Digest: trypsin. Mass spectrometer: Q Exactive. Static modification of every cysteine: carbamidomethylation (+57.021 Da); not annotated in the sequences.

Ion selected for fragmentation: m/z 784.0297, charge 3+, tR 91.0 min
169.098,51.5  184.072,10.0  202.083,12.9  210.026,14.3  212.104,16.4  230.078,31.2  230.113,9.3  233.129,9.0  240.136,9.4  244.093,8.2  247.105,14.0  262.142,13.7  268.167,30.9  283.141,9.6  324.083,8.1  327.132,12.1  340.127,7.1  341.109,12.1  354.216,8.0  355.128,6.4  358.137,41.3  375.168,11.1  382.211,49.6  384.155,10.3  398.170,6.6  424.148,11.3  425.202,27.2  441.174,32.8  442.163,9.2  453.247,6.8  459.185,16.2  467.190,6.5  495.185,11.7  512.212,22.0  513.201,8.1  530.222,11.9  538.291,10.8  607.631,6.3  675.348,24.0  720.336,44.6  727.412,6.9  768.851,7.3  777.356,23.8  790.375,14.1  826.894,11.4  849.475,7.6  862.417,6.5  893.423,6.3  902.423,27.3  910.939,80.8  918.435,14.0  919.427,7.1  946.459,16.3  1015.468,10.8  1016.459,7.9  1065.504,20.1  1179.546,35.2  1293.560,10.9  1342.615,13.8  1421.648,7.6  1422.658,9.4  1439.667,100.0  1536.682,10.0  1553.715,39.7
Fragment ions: {"169.10": "internal AP", "202.08": "a2", "212.10": "internal NP", "230.08": "b2", "230.11": "internal QT", "240.14": "internal APA", "244.09": "internal DQ", "262.14": "y2", "268.17": "internal PAV", "340.13": "b3-H2O", "341.11": "b3-NH3", "358.14": "b3", "375.17": "internal NPY", "382.21": "internal PAVN", "425.20": "y3", "441.17": "b4-H2O", "442.16": "b4-NH3", "459.19": "b4", "512.21": "b5-H2O", "513.20": "b5-NH3", "530.22": "b5", "538.29": "y4", "675.35": "y5", "720.34": "y11++", "768.85": "y12-NH3++", "777.36": "y12++", "790.38": "y6", "826.89": "y13++", "862.42": "y14++", "893.42": "b9-H2O", "902.42": "y15-NH3++", "910.94": "y15++", "918.44": "y7", "946.46": "y16++", "1065.50": "y8", "1179.55": "y9", "1342.62": "y10", "1421.65": "y11-H2O", "1422.66": "y11-H2O M+1", "1439.67": "y11", "1536.68": "y12-NH3", "1553.72": "y12"}
Rank 1: NDQTAPAVNPYNFQDHIYDK
Estimated confidence: confident, 99%
Formula: C104H148N28O35; Explained intensity: 83%; Backbone bonds with an ion: 17 of 19; Observed mass: 2349.067 Da